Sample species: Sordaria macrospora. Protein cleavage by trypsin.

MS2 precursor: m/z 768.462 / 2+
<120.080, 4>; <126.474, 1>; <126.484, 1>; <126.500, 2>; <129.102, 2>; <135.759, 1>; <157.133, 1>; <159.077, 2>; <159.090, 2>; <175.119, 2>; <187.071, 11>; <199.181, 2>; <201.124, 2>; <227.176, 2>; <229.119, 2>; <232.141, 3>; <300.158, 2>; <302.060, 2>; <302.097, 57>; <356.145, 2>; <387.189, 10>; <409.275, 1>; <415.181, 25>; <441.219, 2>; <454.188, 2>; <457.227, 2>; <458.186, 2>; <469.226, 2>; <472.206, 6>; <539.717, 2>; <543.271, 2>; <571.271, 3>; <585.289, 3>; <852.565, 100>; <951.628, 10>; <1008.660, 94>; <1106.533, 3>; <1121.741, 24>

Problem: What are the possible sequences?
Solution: DADLIGVPVIVVLGR
Confidence in the match: 99%

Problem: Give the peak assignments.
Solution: 852.565 is y8; 1008.660 is y10; 302.097 is b3; 415.181 is b4; 1121.741 is y11; 187.071 is b2; 951.628 is y9; 387.189 is a4; 585.289 is b6; 232.141 is y2; 229.119 is internal DL; 175.119 is y1; 201.124 is internal DL-CO; 199.181 is internal LI-CO; 159.077 is a2; 300.158 is internal ADL; 227.176 is internal LI